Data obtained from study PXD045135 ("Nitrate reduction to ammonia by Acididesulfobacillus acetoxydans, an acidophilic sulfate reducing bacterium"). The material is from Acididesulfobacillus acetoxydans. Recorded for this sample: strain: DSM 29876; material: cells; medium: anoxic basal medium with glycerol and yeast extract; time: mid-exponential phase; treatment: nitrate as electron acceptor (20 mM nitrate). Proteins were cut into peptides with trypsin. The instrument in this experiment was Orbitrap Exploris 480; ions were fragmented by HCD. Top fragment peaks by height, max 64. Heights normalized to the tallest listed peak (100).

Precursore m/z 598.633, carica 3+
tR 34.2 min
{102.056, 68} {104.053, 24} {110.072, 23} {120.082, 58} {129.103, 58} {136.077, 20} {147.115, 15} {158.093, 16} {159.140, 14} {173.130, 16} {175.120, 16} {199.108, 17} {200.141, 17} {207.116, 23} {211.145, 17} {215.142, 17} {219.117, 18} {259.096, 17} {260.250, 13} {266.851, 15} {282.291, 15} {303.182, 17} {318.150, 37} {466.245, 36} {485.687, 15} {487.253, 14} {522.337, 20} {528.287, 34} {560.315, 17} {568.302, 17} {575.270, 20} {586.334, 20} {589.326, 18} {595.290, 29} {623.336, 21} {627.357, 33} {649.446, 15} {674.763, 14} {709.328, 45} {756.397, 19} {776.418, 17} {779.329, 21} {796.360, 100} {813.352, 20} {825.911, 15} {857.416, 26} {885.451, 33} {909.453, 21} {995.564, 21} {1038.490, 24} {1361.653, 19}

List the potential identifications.
M(ox)VAPIVEELSNEYAGR - 99%

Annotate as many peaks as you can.
102.06 is imm(E); 104.05 is imm(M); 136.08 is imm(Y); 158.09 is y1-17; 175.12 is y1; 211.15 is internal PI; 219.12 is a2; 259.10 is internal EE; 303.18 is y3; 318.15 is b3; 466.25 is y4; 528.29 is b5; 568.30 is internal PIVEE; 575.27 is y10-18(2+); 595.29 is y5; 627.36 is b6; 709.33 is y6; 756.40 is b7; 779.33 is y7-17; 796.36 is y7; 885.45 is b8; 909.45 is y8; 1038.49 is y9; 1361.65 is y12-18

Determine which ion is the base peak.
The signal at m/z 796.360 is annotated y7: the last 7 residues (SNEYAGR), charge 1+.

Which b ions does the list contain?
b3, b5, b6, b7 and b8.